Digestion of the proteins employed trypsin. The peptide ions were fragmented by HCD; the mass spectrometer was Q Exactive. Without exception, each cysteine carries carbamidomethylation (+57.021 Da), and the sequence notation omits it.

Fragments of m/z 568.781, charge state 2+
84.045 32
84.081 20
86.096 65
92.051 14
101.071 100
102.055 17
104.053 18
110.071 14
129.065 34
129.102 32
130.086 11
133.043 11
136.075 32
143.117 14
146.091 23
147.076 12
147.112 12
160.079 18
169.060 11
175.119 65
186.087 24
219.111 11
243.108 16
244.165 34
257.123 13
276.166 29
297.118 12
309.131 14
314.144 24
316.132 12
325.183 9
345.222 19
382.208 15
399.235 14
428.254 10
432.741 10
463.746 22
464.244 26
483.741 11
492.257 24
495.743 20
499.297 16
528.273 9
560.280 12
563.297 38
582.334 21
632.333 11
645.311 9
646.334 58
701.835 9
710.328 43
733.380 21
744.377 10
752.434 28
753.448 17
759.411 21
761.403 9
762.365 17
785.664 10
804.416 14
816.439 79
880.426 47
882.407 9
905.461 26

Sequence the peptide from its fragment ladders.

Charge 2+ and m/z 568.781 put the neutral mass of the precursor at 1135.547 Da.

With water plus a proton (19.018) as the starting point, the y ladder from the C-terminus reads:
y1 175.119: +156.101 = R
y3 345.222: +170.103 = possibly A + V, or G + L/I
y4 492.257: +147.035 = M(+15.99)
y5 563.297: +71.040 = A
y6 710.328: +147.031 = M(+15.99)
y8 880.426: +170.098 = possibly A + V, or G + L/I
From the final y ion to the full peptide (MH+): 256.13 = perhaps Q + Q

b series, reading in from the N-terminus, initial value a proton (1.007):
b? 129.065: +128.058 = possibly Q, or A + G
b? 257.123: +128.058 = Q
b? 314.144: +57.021 = G

Given the precursor mass, the b ion at 314.144 and the y ion at 710.328 break bonds that are 113.09 apart: L/I

Partial sequence: [128.058 Da]QGLM[Oxidation]AM[Oxidation][170.103 Da]R. Each L may be isoleucine.

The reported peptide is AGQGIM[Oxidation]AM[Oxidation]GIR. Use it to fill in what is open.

Gap 128.058 -> AG (128.059)
Gap 170.103 -> GI (170.106)
Its calculated mass is 1135.548 Da, and the precursor gives 1135.547.

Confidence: 0.99
Fragment assignments: y1 = 175.119; y3 = 345.222; y4 = 492.257; y5 = 563.297; y6 = 710.328; y8 = 880.426; b2 = 129.065; b3 = 257.123; b4 = 314.144; y5-64 = 499.297; y6-64 = 646.334; y7-64 = 759.411; y8-64 = 816.439; b4-17 = 297.118; a2 = 101.071; internal GQG = 243.108; immonium Q-17 = 84.045; immonium L/I = 86.096; immonium M = 104.053